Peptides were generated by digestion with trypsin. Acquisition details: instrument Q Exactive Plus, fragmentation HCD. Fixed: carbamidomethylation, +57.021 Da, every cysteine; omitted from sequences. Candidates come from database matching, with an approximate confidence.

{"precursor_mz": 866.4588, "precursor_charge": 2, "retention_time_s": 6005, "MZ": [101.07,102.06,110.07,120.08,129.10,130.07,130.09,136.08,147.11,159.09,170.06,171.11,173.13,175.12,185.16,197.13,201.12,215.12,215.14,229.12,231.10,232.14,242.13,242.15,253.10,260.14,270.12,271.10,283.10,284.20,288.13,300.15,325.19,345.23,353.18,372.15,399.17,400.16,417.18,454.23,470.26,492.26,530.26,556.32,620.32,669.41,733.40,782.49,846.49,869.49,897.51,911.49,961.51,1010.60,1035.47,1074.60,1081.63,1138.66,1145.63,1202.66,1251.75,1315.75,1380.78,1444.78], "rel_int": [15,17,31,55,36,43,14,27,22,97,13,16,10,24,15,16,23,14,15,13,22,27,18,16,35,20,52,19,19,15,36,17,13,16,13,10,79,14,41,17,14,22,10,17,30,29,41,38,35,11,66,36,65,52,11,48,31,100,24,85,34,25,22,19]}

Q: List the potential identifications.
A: WTELGALDILQM[Oxidation]LGR
Certainty: high

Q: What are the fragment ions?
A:
101.07,Imm-Q
102.06,Imm-E
159.09,Imm-W
171.11,int(LG)
175.12,y1+
201.12,int(LD-CO)
229.12,int(LD)
231.10,int(TE)
232.14,y2+
242.15,int(LQ)
260.14,a2+
270.12,b2-H2O+
288.13,b2+
300.15,int(ELG)
345.23,y3+
399.17,b3-H2O+
417.18,b3+
470.26,int(DILQ)
492.26,y4+
530.26,b4+
556.32,y5-CH4SO+
620.32,y5+
669.41,y6-CH4SO+
733.40,y6+
782.49,y7-CH4SO+
846.49,y7+
897.51,y8-CH4SO+
961.51,y8+
1010.60,y9-CH4SO+
1074.60,y9+
1081.63,y10-CH4SO+
1138.66,y11-CH4SO+
1145.63,y10+
1202.66,y11+
1251.75,y12-CH4SO+
1315.75,y12+
1380.78,y13-CH4SO+
1444.78,y13+

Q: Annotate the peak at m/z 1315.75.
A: The annotation at m/z 1315.75 is y12+, which stands for the last 12 residues (LGALDILQMLGR), charge 1+.

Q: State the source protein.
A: U5 small nuclear ribonucleoprotein 200 kDa helicase (SNRNP200, O75643), residues 841 to 855.

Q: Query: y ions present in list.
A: y1, y2, y3, y4, y5, y6, y7, y8, y9, y10, y11, y12 and y13.